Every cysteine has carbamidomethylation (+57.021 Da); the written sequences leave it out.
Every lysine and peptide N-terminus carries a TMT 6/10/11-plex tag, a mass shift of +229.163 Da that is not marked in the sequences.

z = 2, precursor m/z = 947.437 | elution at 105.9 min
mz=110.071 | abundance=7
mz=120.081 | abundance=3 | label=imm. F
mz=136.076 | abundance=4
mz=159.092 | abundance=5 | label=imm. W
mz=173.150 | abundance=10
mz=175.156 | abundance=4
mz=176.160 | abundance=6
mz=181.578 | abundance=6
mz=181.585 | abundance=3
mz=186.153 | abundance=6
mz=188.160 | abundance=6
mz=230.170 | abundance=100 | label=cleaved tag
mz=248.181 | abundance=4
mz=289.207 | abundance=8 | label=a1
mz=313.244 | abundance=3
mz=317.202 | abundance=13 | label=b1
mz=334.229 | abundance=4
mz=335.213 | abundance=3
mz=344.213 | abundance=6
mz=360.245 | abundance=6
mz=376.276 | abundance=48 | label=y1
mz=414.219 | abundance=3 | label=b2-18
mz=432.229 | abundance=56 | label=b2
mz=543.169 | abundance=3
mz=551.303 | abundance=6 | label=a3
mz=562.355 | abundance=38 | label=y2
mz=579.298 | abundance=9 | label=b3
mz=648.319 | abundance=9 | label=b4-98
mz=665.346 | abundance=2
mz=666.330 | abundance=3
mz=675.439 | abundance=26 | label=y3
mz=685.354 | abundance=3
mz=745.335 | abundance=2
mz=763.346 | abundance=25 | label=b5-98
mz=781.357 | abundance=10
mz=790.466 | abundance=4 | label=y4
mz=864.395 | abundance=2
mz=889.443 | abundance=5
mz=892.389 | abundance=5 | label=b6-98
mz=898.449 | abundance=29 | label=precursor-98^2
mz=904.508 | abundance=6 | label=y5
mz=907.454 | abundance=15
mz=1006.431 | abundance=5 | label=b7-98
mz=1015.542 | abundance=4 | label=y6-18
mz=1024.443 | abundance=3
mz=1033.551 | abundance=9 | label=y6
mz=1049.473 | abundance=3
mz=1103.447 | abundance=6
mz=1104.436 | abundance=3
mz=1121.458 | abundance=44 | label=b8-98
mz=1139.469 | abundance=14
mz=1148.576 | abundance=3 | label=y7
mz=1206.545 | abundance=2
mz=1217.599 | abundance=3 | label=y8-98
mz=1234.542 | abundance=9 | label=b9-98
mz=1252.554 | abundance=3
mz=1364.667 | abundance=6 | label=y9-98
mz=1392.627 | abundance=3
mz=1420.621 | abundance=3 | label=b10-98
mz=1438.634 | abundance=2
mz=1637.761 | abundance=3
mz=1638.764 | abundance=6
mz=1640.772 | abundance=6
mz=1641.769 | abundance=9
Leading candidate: SDFS(ph)DENDIWK, 99%
Modified residues: phosphorylation on S4; Molecular formula: C75[13C]8H123N16[15N]2O30P; Calculated mass: 1892.8599 Da; Bond coverage: 10 of 10; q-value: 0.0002; From protein: Coatomer alpha subunit, putative (PF3D7_0606700, C6KSR5); Residues: 1164-1174; Residues whose order the peaks leave open: none

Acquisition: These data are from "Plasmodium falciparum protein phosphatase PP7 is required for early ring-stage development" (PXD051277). Organism: Plasmodium falciparum 3D7. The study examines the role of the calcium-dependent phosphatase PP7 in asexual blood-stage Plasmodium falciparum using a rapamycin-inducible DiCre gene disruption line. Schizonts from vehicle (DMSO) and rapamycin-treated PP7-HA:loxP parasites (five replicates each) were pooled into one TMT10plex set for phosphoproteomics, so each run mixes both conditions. Sample details: strain: 3D7 DiCre PP7-HA:loxP; material: schizonts (saponin-lysed parasite pellet); medium: RPMI 1640 with Albumax II in human erythrocytes; extract: SMOAC phosphopeptide enrichment, basic reversed-phase fractionation; tmt channels: vehicle (DMSO) vs rapamycin-induced PP7 disruption, 5 each; fraction: fraction 4. Digestion enzyme: trypsin. Mass spectrometer Orbitrap Eclipse, fragmentation HCD.